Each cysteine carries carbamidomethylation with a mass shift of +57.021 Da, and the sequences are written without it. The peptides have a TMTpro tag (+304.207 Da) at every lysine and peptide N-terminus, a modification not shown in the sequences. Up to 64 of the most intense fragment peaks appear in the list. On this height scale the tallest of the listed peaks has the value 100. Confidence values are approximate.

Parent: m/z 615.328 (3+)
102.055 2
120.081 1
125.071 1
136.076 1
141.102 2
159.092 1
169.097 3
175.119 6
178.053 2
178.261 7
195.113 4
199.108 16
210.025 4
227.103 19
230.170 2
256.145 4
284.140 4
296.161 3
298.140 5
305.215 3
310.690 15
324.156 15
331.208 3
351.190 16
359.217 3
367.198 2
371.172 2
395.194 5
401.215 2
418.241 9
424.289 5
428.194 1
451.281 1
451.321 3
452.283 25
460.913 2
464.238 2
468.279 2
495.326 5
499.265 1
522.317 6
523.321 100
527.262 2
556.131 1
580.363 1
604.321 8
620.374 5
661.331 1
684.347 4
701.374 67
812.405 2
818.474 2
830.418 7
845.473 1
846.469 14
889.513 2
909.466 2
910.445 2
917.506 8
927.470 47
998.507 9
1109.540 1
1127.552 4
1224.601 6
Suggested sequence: FAPPEAPEPWSGVR [99%]
Matched intensity: 89%
Bond coverage: 12 of 13
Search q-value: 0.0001
Measured neutral mass: 1842.962 Da
Ions assigned:
m/z 102.055: imm. E
m/z 120.081: imm. F
m/z 141.102: internal-AP-CO
m/z 159.092: imm. W
m/z 169.097: internal-AP
m/z 175.119: y1
m/z 195.113: internal-PP
m/z 199.108: internal-PE-CO
m/z 227.103: internal-PE
m/z 256.145: internal-PW-CO
m/z 284.140: internal-PW
m/z 298.140: internal-PEA
m/z 305.215: whole tag
m/z 324.156: internal-PPE
m/z 331.208: y3
m/z 351.190: y6^2+
m/z 371.172: internal-PWS
m/z 395.194: internal-APPE
m/z 401.215: y4-NH3
m/z 418.241: y4
m/z 424.289: a1
m/z 428.194: internal-PWSG
m/z 452.283: b1
m/z 464.238: y8^2+
m/z 495.326: a2
m/z 523.321: b2
m/z 527.262: internal-PWSGV
m/z 604.321: y5
m/z 620.374: b3
m/z 661.331: y12^2+
m/z 684.347: y6-NH3
m/z 701.374: y6
m/z 812.405: y7-H2O
m/z 818.474: a5
m/z 830.418: y7
m/z 846.469: b5
m/z 889.513: a6
m/z 909.466: y8-H2O
m/z 910.445: y8-NH3
m/z 917.506: b6
m/z 927.470: y8
m/z 998.507: y9
m/z 1109.540: y10-H2O
m/z 1127.552: y10
m/z 1224.601: y11

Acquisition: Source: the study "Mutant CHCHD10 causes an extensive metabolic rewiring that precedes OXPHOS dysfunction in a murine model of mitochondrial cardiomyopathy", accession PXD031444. In terms of species, the sample is from Mus musculus. Sample details: material: heart. Protein cleavage by trypsin. The mass spectrometer used was Orbitrap Fusion Lumos, with HCD as the fragmentation method.